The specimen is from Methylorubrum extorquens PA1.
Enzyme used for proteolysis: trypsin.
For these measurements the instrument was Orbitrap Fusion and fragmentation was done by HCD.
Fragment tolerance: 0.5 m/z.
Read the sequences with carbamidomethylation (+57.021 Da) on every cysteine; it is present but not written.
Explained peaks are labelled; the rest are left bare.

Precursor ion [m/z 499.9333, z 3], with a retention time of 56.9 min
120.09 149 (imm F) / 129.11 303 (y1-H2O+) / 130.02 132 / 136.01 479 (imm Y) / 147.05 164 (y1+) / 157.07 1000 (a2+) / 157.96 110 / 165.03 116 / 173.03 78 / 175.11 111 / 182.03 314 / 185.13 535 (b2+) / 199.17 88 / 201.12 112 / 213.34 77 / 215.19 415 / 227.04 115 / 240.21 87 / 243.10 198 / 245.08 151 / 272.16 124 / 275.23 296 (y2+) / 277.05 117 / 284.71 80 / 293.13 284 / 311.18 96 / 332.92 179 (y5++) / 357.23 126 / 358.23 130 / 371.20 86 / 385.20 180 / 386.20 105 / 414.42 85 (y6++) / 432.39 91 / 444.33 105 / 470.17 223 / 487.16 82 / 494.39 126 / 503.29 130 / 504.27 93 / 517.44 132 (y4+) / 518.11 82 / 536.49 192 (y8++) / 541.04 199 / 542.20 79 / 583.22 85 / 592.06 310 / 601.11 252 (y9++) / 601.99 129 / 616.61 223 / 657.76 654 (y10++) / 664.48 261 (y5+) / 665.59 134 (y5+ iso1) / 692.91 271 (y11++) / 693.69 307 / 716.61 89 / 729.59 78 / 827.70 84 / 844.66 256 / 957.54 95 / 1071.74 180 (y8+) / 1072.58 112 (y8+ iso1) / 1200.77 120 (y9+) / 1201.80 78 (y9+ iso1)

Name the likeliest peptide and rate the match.
#1 IALEDEYFIEKK - almost certain

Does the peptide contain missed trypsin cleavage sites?
Yes: after K11 (1 in all).

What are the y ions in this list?
y1, y2, y4, y5, y6, y8, y9, y10 and y11.

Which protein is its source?
Citrate synthase (gltA, A0A1S1NWJ6), residues 346 to 357.